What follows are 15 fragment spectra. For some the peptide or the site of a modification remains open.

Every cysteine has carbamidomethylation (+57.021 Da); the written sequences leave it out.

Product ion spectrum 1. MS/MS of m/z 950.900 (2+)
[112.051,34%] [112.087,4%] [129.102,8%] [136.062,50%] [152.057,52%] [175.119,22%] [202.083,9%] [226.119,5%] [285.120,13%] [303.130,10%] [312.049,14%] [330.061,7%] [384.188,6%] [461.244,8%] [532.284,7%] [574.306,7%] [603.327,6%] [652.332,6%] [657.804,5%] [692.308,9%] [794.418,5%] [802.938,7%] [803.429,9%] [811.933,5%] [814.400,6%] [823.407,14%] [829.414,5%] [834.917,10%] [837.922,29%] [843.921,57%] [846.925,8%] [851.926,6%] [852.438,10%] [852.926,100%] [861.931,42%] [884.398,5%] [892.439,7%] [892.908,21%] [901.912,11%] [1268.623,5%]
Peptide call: SNTVSS[+79.9663]VRS[+79.9663]GYAASAQR, probability 0.90 / SNTVS[+79.9663]SVRS[+79.9663]GYAASAQR, probability 0.10
Same sequence; the site is what is uncertain.
Modifications: phosphorylation on S6 and phosphorylation on S9
Peak assignments for the leading candidate:
y1	175.119
y4	461.244
y5	532.284
y6	603.327
y8	823.407
b2	202.083
b3	303.130
y11-H3PO4^2	574.306
y12-H3PO4^2	657.804
b3-H2O	285.120
b4-H2O	384.188
precursor-H3PO4^2	901.912
imm. R-NH3	112.087

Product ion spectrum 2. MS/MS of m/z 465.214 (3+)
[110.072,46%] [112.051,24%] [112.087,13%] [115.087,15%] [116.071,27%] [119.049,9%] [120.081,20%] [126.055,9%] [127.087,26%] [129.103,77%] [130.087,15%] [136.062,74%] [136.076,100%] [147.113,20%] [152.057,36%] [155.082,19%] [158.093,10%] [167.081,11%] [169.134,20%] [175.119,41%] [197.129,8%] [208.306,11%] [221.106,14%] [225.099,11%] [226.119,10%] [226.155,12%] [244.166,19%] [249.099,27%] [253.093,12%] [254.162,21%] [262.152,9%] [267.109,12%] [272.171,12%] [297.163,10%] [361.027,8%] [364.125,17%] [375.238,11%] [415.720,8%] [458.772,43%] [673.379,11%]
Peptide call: YSHPQT[+79.9663]PQISR, probability 0.85 / YS[+79.9663]HPQTPQISR, probability 0.05
Same sequence; the site is what is uncertain.
Modifications: phosphorylation on T6
Peak assignments for the leading candidate:
y1	175.119
y2	262.152
y3	375.238
y1-NH3	158.093
imm. H	110.072
imm. R-NH3	112.087
imm. Y	136.076

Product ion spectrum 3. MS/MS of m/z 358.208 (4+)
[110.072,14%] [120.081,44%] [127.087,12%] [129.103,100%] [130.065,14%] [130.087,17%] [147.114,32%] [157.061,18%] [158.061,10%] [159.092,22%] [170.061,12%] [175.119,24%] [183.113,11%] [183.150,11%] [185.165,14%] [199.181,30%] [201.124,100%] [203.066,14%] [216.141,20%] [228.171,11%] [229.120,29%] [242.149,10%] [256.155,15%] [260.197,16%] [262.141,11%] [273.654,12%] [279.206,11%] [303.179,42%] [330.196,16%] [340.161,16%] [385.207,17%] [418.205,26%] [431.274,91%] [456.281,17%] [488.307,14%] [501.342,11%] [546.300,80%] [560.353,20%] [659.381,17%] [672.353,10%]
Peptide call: VKLDLSDLDGARK, probability 0.99
Modifications: none
Peak assignments:
y1	147.114
y4	431.274
y4^2	216.141
y5	546.300
y5^2	273.654
y6	659.381
y6^2	330.196
b2	228.171
b4	456.281
y1-H2O	129.103
y1-NH3	130.087

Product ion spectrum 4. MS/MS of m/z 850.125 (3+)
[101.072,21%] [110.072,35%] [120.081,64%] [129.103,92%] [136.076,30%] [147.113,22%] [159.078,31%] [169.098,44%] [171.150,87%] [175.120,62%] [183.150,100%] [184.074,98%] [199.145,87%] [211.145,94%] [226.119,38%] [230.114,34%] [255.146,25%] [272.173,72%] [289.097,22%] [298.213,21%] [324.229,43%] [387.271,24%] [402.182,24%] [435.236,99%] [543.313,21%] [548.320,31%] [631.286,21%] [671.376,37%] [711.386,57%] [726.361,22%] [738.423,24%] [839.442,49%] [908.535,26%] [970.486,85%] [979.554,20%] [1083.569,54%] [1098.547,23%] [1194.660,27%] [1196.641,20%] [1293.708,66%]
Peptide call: SAALCQLSTLPLPLLMQYIYPR, probability 0.99
Modifications: only the fixed ones
Peak assignments:
y1	175.120
y2	272.173
y3	435.236
y4	548.320
y5	711.386
y6	839.442
y7	970.486
y8	1083.569
y9	1196.641
y10	1293.708
b2	159.078
b3	230.114
b6	631.286
y2-NH3	255.146
b7-H2O	726.361
internal LP-CO	183.150
internal LP	211.145
internal CQ	289.097
internal LPL	324.229
internal LCQ	402.182
imm. Q	101.072
imm. Y	136.076

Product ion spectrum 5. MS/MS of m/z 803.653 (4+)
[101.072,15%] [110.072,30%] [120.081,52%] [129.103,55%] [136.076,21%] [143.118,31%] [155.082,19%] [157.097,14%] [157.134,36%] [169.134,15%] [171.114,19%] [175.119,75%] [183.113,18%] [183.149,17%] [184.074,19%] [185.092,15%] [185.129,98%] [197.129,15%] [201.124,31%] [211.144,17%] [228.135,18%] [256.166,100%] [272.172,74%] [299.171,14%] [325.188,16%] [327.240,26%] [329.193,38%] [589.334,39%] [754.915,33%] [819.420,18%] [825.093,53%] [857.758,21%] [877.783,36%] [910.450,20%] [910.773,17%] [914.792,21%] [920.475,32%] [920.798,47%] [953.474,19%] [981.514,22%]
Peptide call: LAAVQS[+79.9663]APGSGRPAHAAIAEERSSIDTLAER, probability 0.30 / LAAVQSAPGSGRPAHAAIAEERSS[+79.9663]IDTLAER, probability 0.10 / LAAVQSAPGS[+79.9663]GRPAHAAIAEERSSIDTLAER, probability 0.10 / LAAVQSAPGSGRPAHAAIAEERS[+79.9663]SIDTLAER, probability 0.10 / anything else, probability 0.40
Same sequence; the site is what is uncertain.
Peak assignments for the leading candidate:
y1	175.119
y5	589.334
y26^3	910.450
b2	185.129
b3	256.166
a2	157.134
internal AVQ	299.171
imm. Q	101.072
imm. H	110.072

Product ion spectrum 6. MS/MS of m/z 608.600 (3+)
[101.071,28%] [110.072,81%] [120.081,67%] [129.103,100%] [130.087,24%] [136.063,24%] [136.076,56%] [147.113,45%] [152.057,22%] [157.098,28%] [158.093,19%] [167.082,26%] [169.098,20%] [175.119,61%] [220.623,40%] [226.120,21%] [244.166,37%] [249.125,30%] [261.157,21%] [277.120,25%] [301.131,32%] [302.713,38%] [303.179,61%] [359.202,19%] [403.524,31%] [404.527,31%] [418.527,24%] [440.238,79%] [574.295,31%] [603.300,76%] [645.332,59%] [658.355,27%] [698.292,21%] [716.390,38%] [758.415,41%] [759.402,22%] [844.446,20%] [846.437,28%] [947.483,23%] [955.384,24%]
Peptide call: SGPSHYS[+79.9663]PSQLYHAGR, probability 0.65 / SGPS[+79.9663]HYSPSQLYHAGR, probability 0.10 / S[+79.9663]GPSHYSPSQLYHAGR, probability 0.05 / SGPSHYSPS[+79.9663]QLYHAGR, probability 0.05
Same sequence; the site is what is uncertain.
Peak assignments for the leading candidate:
y1	175.119
y3	303.179
y4	440.238
y4^2	220.623
y5	603.300
y6	716.390
y7	844.446
y1-NH3	158.093
b7-H3PO4	698.292
imm. Q	101.071
imm. H	110.072
imm. Y	136.076

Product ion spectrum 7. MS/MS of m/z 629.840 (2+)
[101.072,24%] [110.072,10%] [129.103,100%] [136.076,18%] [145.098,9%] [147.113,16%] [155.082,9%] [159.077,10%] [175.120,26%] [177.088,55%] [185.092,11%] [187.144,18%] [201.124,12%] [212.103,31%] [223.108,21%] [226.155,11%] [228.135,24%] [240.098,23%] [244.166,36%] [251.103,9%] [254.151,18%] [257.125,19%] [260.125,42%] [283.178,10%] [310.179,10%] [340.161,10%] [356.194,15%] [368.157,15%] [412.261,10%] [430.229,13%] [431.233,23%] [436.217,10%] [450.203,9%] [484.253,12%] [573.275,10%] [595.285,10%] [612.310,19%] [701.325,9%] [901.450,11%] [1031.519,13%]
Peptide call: VKADQFASPAPK, probability 0.90
Modifications: none
Peak assignments:
y1	147.113
y2	244.166
y4	412.261
y10	1031.519
y1-H2O	129.103
y2-H2O	226.155
imm. Q	101.072

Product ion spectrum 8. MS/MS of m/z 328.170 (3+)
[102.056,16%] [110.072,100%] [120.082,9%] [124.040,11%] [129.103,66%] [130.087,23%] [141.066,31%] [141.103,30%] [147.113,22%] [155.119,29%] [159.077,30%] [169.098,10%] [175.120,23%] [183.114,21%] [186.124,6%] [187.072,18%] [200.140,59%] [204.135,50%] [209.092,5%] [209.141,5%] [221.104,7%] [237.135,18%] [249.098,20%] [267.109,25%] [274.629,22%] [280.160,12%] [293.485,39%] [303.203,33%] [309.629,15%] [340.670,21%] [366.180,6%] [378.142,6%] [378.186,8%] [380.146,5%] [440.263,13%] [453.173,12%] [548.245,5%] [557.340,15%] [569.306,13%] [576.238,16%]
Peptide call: NIGEEHVGK, probability 0.99
Modifications: none
Peak assignments:
y1	147.113
y2	204.135
y3	303.203
y4	440.263
y5	569.306
y7^2	378.186
y1-H2O	129.103
y1-NH3	130.087
y2-H2O	186.124
y6-H2O^2	340.670
a2	200.140
internal EHV	366.180
internal GEEH	453.173
imm. E	102.056
imm. H	110.072

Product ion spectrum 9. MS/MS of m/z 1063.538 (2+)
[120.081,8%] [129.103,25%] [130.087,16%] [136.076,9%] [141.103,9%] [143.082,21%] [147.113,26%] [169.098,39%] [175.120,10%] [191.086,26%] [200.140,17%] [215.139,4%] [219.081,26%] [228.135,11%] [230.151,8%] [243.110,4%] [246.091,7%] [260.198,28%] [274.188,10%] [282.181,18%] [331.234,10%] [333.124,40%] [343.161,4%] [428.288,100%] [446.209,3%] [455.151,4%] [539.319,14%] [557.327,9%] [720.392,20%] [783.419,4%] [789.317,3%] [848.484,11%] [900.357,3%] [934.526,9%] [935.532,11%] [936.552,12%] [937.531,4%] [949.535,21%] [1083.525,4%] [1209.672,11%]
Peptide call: SMNLDNNQFITKYEPAIK, probability 0.99
Modifications: none
Peak assignments:
y1	147.113
y2	260.198
y3	331.234
y4	428.288
y5	557.327
y6	720.392
y7	848.484
y8	949.535
y10	1209.672
y13^2	783.419
b2	219.081
b3	333.124
b4	446.209
b7	789.317
y1-H2O	129.103
y1-NH3	130.087
y5-H2O	539.319
b8-NH3	900.357
a2	191.086
internal PA-CO	141.103
internal PA	169.098
internal NL-CO	200.140
internal IT	215.139
internal NL	228.135
internal TK	230.151
internal NQ	243.110
internal MN	246.091
internal PAI	282.181
internal NLD	343.161
imm. F	120.081
imm. Y	136.076

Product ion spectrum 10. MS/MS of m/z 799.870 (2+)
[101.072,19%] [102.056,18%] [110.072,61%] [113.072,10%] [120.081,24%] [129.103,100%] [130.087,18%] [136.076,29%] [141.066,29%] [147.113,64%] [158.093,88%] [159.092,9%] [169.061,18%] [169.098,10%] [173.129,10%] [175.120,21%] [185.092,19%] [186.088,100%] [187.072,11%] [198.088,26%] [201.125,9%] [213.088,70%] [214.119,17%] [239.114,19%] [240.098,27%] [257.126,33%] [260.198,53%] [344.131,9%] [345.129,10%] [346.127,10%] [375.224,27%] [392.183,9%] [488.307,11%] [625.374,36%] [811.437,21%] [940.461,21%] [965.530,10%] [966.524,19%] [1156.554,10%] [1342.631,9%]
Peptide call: NAAGETDEWHIDLK, probability 0.90
Modifications: none
Peak assignments:
y1	147.113
y2	260.198
y3	375.224
y4	488.307
y5	625.374
y6	811.437
y9	1156.554
y11	1342.631
b2	186.088
b3	257.126
y1-H2O	129.103
y1-NH3	130.087
b2-NH3	169.061
b3-H2O	239.114
b3-NH3	240.098
a2	158.093
internal GE	187.072
internal ETD	346.127
imm. E	102.056
imm. H	110.072
imm. W	159.092

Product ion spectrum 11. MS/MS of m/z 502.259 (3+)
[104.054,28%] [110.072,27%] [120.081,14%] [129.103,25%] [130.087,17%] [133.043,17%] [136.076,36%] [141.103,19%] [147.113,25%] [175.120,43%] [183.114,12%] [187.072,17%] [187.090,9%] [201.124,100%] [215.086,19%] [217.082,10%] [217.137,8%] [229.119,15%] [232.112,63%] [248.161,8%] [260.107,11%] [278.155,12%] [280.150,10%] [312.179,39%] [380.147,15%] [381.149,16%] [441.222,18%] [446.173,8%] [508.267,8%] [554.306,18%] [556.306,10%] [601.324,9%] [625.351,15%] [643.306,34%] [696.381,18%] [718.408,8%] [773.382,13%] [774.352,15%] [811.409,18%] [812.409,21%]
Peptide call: EREIDMLQELTK, probability 0.90
Modifications: none
Peak assignments:
y1	147.113
y2	248.161
b5	643.306
b6	774.352
y1-H2O	129.103
y1-NH3	130.087
y5-NH3	601.324
imm. M	104.054

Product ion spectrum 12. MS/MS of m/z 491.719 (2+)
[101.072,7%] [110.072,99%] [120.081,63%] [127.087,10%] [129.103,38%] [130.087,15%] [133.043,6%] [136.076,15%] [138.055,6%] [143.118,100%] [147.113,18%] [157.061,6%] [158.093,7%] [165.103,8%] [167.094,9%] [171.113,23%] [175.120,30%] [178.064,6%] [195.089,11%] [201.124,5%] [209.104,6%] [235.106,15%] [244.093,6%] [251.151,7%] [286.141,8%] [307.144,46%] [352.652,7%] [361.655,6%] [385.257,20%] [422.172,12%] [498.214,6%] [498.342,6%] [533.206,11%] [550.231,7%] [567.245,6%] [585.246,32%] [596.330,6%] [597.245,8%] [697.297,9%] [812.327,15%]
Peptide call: GLDFQDCK, probability 0.99
Modifications: only the fixed ones
Peak assignments:
y1	147.113
y2	307.144
y3	422.172
y4	550.231
y5	697.297
y6	812.327
b2	171.113
b3	286.141
y1-H2O	129.103
y1-NH3	130.087
y4-NH3	533.206
a2	143.118
internal QD	244.093
imm. Q	101.072
imm. F	120.081
imm. C(cam)	133.043

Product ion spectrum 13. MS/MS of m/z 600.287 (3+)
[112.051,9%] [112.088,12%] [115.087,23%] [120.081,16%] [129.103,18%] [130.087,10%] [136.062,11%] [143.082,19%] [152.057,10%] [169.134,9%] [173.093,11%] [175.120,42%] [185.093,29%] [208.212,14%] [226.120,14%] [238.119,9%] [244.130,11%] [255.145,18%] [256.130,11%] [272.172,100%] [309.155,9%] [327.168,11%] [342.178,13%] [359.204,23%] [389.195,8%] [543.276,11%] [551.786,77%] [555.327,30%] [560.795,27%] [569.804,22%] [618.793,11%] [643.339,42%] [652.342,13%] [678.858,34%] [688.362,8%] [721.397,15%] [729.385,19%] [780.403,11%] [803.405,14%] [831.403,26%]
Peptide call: AATTAFSSSRPS[+79.9663]PVPSR, probability 0.90 / AATTAFS[+79.9663]SSRPSPVPSR, probability 0.05
Same sequence; the site is what is uncertain.
Modifications: phosphorylation on S12
Peak assignments for the leading candidate:
y1	175.120
y3	359.204
y5	555.327
y11^2	618.793
b2	143.082
b3	244.130
y3-NH3	342.178
y7-H3PO4	721.397
y11-H3PO4^2	569.804
y12-H3PO4^2	643.339
y13-H3PO4^2	678.858
y14-H3PO4^2	729.385
b3-H2O	226.120
b4-H2O	327.168
a2	115.087
internal AT	173.093
internal PS	185.093
imm. R-NH3	112.088
imm. F	120.081

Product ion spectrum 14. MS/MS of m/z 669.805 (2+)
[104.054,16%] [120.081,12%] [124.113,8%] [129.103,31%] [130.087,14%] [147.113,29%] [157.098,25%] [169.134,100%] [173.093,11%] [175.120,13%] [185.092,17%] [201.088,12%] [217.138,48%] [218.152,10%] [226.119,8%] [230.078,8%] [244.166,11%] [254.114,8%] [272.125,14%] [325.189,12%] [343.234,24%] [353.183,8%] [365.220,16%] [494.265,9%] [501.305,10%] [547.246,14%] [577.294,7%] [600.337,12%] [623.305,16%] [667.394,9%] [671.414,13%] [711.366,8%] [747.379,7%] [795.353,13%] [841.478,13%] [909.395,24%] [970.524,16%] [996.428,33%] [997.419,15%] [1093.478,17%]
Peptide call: LMPSNGDEEFAK isolated at M+1, probability 0.90
Modifications: none
Peak assignments:
y1	147.113
y2	218.152
y3	365.220
y4	494.265
y5	623.305
y7	795.353
y8	909.395
y9	996.428
y10	1093.478
y10^2	547.246
y1-H2O	129.103
y1-NH3	130.087
a2	217.138
imm. M	104.054
imm. F	120.081

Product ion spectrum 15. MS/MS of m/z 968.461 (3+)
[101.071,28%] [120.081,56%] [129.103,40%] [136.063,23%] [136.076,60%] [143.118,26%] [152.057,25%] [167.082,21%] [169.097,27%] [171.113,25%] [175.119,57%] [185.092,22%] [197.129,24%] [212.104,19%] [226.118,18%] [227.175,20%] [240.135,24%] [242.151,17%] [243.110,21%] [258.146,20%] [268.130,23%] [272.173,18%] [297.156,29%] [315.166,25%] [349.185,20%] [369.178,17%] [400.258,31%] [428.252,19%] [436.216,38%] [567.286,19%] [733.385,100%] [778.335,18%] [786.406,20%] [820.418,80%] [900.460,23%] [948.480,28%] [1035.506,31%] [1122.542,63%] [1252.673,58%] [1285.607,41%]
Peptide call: GLSGIATAST[+79.9663]PNLNQLYSSQSPSLSSSR, probability 0.40 / GLSGIATAS[+79.9663]TPNLNQLYSSQSPSLSSSR, probability 0.30 / GLSGIAT[+79.9663]ASTPNLNQLYSSQSPSLSSSR, probability 0.15
Same sequence; the site is what is uncertain.
Peak assignments for the leading candidate:
y1	175.119
y3	349.185
y4	436.216
y7	733.385
y8	820.418
y9	948.480
y10	1035.506
y11	1122.542
y12	1285.607
b2	171.113
b3	258.146
b4	315.166
b5	428.252
b3-H2O	240.135
b4-H2O	297.156
a2	143.118
a5	400.258
internal SP-H2O	167.082
internal SP	185.092
internal PN	212.104
internal QL	242.151
internal NQ	243.110
internal PNLNQ	567.286
imm. Q	101.071
imm. Y	136.076

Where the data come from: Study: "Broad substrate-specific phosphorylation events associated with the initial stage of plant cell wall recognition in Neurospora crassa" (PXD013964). Taxonomy: Neurospora crassa. The proteins had been digested by trypsin. The mass spectrometer was Q Exactive.